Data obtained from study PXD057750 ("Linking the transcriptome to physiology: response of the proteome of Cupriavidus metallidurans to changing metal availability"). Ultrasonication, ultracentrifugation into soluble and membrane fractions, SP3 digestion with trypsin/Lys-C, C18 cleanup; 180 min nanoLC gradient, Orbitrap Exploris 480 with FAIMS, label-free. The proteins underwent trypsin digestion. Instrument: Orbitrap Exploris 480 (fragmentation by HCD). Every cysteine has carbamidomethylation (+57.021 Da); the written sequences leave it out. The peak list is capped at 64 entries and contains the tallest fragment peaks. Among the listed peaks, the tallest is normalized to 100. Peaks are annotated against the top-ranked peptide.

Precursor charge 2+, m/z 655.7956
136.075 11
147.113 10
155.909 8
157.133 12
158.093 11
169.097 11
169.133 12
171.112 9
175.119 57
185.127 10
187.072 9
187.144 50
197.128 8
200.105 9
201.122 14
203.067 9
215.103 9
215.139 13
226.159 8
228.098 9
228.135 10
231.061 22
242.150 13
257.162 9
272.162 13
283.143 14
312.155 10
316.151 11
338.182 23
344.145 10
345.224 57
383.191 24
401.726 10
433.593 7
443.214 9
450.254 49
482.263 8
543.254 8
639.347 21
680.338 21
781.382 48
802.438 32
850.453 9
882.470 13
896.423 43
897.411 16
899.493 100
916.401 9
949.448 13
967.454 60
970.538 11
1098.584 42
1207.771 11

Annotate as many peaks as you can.
  175.119 y1
  338.182 y2
  680.338 y6
  781.382 y7
  967.454 y9
  231.061 b2
  344.145 b3
  158.093 y1-17
  949.448 y9-18
  203.067 a2
  316.151 a3
  136.075 Y immonium

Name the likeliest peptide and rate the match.
DDIADTGGVEYR
Est. probability: 0.99
Alternative assignments: none in contention

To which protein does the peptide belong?
DNA-binding protein (Rmet_3357, Q1LHZ7), residues 169 to 180.

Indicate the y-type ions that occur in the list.
y1, y2, y6, y7 and y9.

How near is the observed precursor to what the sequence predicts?
Theoretical m/z 655.7966; mass error -1.5 ppm.